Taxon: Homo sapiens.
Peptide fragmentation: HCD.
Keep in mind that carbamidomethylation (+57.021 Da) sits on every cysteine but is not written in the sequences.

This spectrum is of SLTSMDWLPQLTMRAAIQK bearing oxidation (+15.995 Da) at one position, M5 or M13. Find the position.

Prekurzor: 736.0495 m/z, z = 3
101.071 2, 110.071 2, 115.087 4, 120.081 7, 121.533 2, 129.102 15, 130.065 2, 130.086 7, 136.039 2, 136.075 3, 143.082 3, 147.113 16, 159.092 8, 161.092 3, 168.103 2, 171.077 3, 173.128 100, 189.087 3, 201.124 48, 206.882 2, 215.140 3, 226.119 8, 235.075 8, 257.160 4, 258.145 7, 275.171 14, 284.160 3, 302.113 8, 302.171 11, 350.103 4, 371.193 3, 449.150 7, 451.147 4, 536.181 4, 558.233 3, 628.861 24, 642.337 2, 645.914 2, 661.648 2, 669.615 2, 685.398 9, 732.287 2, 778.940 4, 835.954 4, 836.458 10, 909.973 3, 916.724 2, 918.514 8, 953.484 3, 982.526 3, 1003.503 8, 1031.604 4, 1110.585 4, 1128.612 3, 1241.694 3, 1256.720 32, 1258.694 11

Agreement with y11(2+) at 628.861, y12(2+) at 685.398 and y11 at 1256.720 is found for M5 but not for M13. SLTSM(ox)DWLPQLTMRAAIQK, with M5 as the site.

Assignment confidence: 99%
Peak labels: 173.128 [a2]; 201.124 [b2]; 1256.720 [y11]; 628.861 [y11(2+)]; 147.113 [y1]; 129.102 [y1-H2O]; 275.171 [y2]; 302.171 [b3]; 685.398 [y12(2+)]; 918.514 [y8]; 302.113 [internal-DW]; 235.075 [internal-SM(ox)]; 159.092 [imm. W]; 1003.503 [y17(2+)]; 226.119 [internal-PQ]; 130.086 [y1-NH3]; 258.145 [y2-NH3]; 449.150 [internal-M(ox)DW]; 451.147 [internal-TSM(ox)D]; 257.160 [y2-H2O]; 350.103 [internal-SM(ox)D]; 835.954 [y14(2+)]; 115.087 [internal-AA-CO]; 1031.604 [y9]; 536.181 [internal-SM(ox)DW]; 161.092 [internal-TS-CO]; 143.082 [internal-AA]; 371.193 [b4-H2O]; 171.077 [internal-TS-H2O]; 284.160 [b3-H2O]; 189.087 [internal-TS]; 215.140 [internal-LT]; 101.071 [imm. Q]